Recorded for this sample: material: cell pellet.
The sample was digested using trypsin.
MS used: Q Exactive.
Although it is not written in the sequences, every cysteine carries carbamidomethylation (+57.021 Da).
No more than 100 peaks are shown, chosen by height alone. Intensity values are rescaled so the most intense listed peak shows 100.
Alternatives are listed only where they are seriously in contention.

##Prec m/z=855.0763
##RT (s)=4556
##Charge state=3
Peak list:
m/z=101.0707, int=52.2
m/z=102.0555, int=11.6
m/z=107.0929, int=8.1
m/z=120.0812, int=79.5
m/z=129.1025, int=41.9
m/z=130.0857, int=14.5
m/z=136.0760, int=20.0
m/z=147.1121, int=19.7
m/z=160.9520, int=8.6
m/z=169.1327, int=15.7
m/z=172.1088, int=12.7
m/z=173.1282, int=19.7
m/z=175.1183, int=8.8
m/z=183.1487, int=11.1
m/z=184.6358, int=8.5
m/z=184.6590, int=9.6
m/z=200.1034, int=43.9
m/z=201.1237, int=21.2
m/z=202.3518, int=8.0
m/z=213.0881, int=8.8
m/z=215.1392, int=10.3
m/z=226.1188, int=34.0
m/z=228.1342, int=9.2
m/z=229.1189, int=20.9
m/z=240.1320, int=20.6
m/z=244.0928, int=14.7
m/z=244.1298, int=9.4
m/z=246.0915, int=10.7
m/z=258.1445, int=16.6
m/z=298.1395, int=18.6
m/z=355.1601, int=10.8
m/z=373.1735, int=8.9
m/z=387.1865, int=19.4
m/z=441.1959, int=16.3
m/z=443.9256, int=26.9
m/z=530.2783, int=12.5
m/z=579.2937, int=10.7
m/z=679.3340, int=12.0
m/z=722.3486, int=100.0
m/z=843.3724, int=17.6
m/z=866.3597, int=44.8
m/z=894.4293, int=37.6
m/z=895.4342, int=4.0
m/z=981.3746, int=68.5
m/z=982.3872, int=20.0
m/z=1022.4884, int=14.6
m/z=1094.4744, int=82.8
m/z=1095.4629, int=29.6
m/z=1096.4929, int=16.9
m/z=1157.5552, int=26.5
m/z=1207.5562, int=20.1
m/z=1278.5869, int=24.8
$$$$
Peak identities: 101.0707 imm Q | 102.0555 imm E | 129.1025 y1-H2O | 130.0857 y1-NH3 | 147.1121 y1 | 226.1188 b2-H2O | 244.1298 b2 | 258.1445 y2-H2O | 355.1601 b3-H2O | 373.1735 b3 | 387.1865 y3-H2O | 579.2937 b10++ | 866.3597 y7 | 981.3746 y8 | 1094.4744 y9 | 1157.5552 b10 | 1207.5562 y10 | 1278.5869 y11
Possible sequences:
#1 DKEKEIDDLAQAIIDSMNEEEK - 90%
PTMs: none; Formula: C106H175N27O44S; Calculated mass: 2562.2007 Da; Error: +2.5 ppm; Protein: FprA family A-type flavoprotein (FUT82_13570, A0A0B7GWN0); Measured neutral mass: 2562.207 Da